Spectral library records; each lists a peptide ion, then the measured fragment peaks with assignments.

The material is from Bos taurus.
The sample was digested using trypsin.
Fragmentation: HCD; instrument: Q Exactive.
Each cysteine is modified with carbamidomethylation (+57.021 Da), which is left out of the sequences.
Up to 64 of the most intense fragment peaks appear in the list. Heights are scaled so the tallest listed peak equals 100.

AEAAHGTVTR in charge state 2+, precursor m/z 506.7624
143.082 5 int. AA
147.113 29
155.081 9
173.092 28 a2
175.119 15 y1
186.124 16
187.108 8
201.087 55 b2
204.135 61
207.088 10
209.103 7 int. AH
216.737 16
235.083 8
252.110 33
272.124 45 b3
276.165 5 y2
280.139 5 int. AAH
303.203 50
315.167 5 a4
326.680 9 y6-H2O 2+
335.685 94 y6 2+
343.160 9 b4
349.126 6
353.685 11
367.138 12
371.205 24 y7 2+
375.236 6 y3
406.723 53 y8 2+
418.232 14
435.200 6
452.227 18 a5
459.175 4
462.238 14 y9-H2O 2+
471.245 14 y9 2+
476.284 14 y4
480.220 23 b5
497.760 11 p-H2O 2+
498.229 13
533.306 100 y5
537.244 4 b6
569.292 7
573.216 7
595.247 14
638.286 4 b7
646.342 10
670.364 77 y6
672.282 4
680.328 4
692.265 7
693.253 8
697.365 4
710.275 59
741.401 28 y7
761.366 21
781.346 9
809.342 17
812.438 41 y8
849.345 4
858.388 7
866.356 10
875.412 44
884.381 6
886.382 6
915.444 5
Certainty: high